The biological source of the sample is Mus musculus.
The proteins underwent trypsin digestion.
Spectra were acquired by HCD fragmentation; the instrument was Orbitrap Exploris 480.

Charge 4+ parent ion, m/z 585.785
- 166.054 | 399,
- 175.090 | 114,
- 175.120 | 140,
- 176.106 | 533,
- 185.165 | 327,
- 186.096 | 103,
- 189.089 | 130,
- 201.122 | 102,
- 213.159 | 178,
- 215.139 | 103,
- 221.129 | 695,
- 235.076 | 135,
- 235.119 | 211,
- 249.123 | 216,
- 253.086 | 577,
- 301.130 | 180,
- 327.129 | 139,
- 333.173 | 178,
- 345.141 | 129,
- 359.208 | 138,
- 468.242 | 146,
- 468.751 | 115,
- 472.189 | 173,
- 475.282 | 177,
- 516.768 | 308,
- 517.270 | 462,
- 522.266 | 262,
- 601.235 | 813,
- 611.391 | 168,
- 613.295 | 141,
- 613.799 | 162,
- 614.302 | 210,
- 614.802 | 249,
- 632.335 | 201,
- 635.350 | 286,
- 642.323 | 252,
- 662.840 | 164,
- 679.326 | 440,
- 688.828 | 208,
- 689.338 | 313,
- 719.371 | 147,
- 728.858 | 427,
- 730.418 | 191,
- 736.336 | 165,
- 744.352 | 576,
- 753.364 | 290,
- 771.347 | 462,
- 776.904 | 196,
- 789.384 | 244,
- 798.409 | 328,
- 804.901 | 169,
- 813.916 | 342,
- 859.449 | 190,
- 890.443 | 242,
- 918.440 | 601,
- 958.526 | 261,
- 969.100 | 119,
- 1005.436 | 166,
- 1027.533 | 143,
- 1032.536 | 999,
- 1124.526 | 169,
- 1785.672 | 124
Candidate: HYGGGEIGLVETHRSDALDGEK, probability 0.90
Chemical formula: C99H154N30O36
Calculated monoisotopic mass: 2339.1142 Da
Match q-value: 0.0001
Order not fixed by the main ion series: H1-Y2, T12-D16, A17-D19, G20-K22
Interpreted peaks:
301.130  b2+
333.173  y3+
472.189  b5+
601.235  b6+
614.802  y11++
632.335  y6+
679.326  y12++
728.858  y13++
771.347  b8+
804.901  y15-H2O++
813.916  y15++
Another precursor seems to contribute: FTQDTQPHYIYSPR/3 at m/z 584.95, with y1+ 175.120, b2+ 249.123, y3+ 359.208, y4+ 522.266, y5+ 635.350, y8+ 1032.536